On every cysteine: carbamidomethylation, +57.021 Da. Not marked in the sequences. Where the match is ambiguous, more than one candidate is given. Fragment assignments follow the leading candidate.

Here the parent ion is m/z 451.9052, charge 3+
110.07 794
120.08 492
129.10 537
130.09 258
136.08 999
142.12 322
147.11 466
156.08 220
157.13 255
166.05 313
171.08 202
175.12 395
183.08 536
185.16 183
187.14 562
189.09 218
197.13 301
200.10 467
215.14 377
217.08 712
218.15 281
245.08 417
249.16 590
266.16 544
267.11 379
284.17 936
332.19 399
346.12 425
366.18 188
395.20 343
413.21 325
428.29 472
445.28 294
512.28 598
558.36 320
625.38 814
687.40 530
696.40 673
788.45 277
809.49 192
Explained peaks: Imm-H = 110.07; y1-H2O = 129.10; y1-NH3 = 130.09; y1 = 147.11; b2-NH3 = 183.08; b2 = 200.10; y2-H2O = 266.16; y2 = 284.17; internal TDE = 346.12; internal VEH = 366.18; y3-H2O = 395.20; y3 = 413.21; y4 = 512.28; y6 = 696.40; y7 = 809.49
Shortlist:
1. AQTDELALVEHK, probability 99%
Modifications: none
Formula: C58H96N16O21
Monoisotopic mass: 1352.6936 Da
Intensity explained: 41%
Cleavages seen: 7 of 11
Measured neutral mass: 1352.694 Da
Order not fixed by the main ion series: A1-Q2, T3-E5, A7-L8

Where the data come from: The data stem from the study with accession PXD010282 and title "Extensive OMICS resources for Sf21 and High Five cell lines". Organisms in this study: Spodoptera frugiperda and Trichoplusia ni. The peptides result from digestion with trypsin. Fragment m/z values are singly charged equivalents where a charge could be assigned, and as recorded otherwise.